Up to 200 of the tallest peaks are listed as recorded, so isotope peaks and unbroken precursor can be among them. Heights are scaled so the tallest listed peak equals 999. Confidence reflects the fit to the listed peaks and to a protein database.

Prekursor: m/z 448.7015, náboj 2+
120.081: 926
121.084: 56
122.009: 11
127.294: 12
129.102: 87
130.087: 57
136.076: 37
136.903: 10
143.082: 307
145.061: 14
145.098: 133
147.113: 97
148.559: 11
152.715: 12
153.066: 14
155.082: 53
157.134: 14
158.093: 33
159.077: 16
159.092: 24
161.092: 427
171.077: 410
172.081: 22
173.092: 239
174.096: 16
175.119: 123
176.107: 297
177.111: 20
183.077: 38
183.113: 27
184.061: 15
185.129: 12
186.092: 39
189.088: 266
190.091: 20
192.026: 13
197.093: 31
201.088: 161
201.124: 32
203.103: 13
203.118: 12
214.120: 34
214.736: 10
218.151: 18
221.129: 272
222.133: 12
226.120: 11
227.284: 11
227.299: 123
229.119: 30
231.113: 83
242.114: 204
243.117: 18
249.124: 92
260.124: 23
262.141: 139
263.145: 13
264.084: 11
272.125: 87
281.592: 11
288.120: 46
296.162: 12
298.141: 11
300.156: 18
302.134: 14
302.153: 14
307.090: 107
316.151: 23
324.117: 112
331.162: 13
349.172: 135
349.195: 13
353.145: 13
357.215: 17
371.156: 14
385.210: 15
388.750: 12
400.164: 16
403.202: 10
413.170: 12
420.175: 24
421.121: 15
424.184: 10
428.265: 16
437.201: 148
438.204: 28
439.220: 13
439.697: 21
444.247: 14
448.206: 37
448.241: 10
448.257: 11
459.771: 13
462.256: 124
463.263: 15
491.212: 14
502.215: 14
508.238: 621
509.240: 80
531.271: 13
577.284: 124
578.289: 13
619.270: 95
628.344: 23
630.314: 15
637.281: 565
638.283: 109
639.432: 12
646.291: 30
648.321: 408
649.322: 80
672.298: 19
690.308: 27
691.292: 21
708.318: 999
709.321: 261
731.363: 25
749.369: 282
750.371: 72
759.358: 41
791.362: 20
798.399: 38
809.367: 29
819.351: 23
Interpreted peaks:
  175.119 y1 +R
  324.117 y2 +C[+45.9877]
  437.201 y3 +I
  508.238 y4 +A
  637.281 y5 +E
  708.318 y6 +A
  809.367 y7 +T
  189.088 b2 +ST
  260.124 b3 +A
  158.093 y1-17
  307.090 y2-17
  420.175 y3-17
  491.212 y4-17
  619.270 y5-18
  690.308 y6-18
  691.292 y6-17
  791.362 y7-18
  171.077 b2-18
  242.114 b3-18
  371.156 b4-18
  161.092 a2
  439.697 p-18(2+)
  145.098 int. TA-28
  155.082 int. TA-18
  157.134 int. AI-28
  173.092 int. TA
  183.077 int. AE-18
  185.129 int. AI
  201.088 int. AE
  272.125 int. AEA
  302.134 int. TAE
  385.210 int. AEAI
  172.081 b2-18 isotope
  174.096 int. TA isotope
  190.091 b2 isotope
  243.117 b3-18 isotope
  438.204 y3 isotope
  509.240 y4 isotope
  638.283 y5 isotope
  709.321 y6 isotope
Candidates, best first:
#1 STAEAIC[+45.9877]R, 0.99
Mass error: -0.8 ppm
Precursor neutral mass: 895.388 Da
Order not fixed by the main ion series: none

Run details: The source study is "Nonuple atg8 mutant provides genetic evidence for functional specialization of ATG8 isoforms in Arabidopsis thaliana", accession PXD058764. Derived from Arabidopsis thaliana. Sample details: strain: Col-0; material: seedlings, 7-day-old; extract: streptavidin pull-down of biotinylated proteins, on-bead trypsin digest. Peptides were generated by digestion with trypsin. Instrument: Orbitrap Exploris 480, HCD.